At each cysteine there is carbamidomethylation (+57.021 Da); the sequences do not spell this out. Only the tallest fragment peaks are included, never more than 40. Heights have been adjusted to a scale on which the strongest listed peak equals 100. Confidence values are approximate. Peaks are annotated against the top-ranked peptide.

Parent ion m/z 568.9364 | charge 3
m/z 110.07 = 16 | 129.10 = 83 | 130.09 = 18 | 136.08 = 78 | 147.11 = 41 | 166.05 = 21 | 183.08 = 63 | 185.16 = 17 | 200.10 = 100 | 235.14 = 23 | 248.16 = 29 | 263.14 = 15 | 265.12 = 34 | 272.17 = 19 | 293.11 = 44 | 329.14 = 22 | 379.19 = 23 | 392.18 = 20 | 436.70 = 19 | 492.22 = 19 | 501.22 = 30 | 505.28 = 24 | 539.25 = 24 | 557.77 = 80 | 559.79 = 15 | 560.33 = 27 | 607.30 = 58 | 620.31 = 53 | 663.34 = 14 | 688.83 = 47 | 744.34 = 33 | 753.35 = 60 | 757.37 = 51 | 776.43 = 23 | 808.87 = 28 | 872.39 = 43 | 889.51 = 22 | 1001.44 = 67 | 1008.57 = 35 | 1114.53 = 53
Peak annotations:
y2+ +PR: 272.17
y5+ +GQY: 620.31
y6+ +H: 757.37
y6++: 379.19
y7+ +D: 872.39
y7++: 436.70
y8+ +E: 1001.44
y8++: 501.22
y9+ +I: 1114.53
y9++: 557.77
y10++ +V: 607.30
y11++ +Y: 688.83
y12++ +E: 753.35
b2+ +AQ: 200.10
b3+ +E: 329.14
y12-H2O++: 744.34
y13-NH3++: 808.87
b2-NH3+: 183.08
int. YV-CO: 235.14
int. YV: 263.14
int. EY-CO: 265.12
int. EY: 293.11
int. EYV: 392.18
imm(H): 110.07
imm(Y): 136.08
Rank 1: AQEYVIEDHGQYPR, 99%
PTMs: none | Theoretical neutral mass: 1703.7903 Da | Error: -1.7 ppm | Matched intensity: 72% | Cleavages seen: 9 of 13 | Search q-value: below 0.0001 | Residues the ladder does not order: A1-Q2, G10-Y12, P13-R14

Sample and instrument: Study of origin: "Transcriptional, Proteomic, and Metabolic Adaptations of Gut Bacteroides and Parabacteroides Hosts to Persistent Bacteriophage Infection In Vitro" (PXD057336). The digest was prepared with trypsin. The instrument in this experiment was Orbitrap Exploris 480; ions were fragmented by HCD.